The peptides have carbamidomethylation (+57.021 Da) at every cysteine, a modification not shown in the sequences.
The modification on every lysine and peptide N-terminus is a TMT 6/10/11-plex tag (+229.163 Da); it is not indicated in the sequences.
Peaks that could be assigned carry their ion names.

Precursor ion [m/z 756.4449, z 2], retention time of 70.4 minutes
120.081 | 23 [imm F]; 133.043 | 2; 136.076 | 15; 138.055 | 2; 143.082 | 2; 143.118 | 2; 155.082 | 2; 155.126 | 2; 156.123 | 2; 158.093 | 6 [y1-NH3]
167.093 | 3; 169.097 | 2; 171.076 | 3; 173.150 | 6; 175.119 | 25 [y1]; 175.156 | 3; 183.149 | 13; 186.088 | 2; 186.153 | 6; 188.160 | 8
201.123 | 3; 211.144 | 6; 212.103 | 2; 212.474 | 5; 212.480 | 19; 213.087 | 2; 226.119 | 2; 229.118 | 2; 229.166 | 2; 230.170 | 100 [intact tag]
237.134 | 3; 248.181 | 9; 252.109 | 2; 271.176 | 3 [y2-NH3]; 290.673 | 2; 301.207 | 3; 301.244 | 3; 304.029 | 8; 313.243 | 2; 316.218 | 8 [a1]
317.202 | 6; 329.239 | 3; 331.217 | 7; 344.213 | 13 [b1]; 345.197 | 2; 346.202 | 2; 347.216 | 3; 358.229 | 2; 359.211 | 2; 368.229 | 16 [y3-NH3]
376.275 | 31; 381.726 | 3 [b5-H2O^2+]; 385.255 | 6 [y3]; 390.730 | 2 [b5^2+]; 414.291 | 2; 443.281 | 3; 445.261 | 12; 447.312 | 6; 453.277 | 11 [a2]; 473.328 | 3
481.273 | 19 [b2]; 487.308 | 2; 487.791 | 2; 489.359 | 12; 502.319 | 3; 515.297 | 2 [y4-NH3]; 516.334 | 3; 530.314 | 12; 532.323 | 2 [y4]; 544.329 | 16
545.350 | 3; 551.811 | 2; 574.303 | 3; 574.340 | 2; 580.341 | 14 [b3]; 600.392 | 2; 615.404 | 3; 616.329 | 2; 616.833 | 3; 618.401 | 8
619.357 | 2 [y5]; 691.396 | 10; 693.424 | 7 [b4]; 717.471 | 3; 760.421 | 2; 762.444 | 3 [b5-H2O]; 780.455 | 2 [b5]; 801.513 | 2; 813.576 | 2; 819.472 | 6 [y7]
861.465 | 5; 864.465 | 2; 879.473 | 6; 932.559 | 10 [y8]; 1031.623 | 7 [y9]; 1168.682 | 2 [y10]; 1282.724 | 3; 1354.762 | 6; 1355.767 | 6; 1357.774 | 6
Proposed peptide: NHVLSLSFPIR - 0.99
PTMs: only the fixed ones | Elemental formula: C67[13C]4H115N18[15N]O17 | Calculated monoisotopic mass: 1510.8823 Da | Precursor mass error: -4.7 ppm | Share of listed intensity explained: 44% | Protein: Glutamate dehydrogenase 1, mitochondrial (Glud1, P26443) | Position in protein: 113-123 | Protein's organism: Mus musculus | Observed mass: 1510.875 Da | Residues whose order the peaks leave open: P9-I10

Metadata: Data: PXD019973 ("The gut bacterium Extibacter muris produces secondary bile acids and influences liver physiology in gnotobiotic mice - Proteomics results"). Material from Mus musculus was analysed. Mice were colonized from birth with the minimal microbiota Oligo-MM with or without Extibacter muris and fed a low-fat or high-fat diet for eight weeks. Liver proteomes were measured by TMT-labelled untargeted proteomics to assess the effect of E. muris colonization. Experimental condition: material: liver. Protein cleavage by trypsin. Acquisition was done on Q Exactive HF.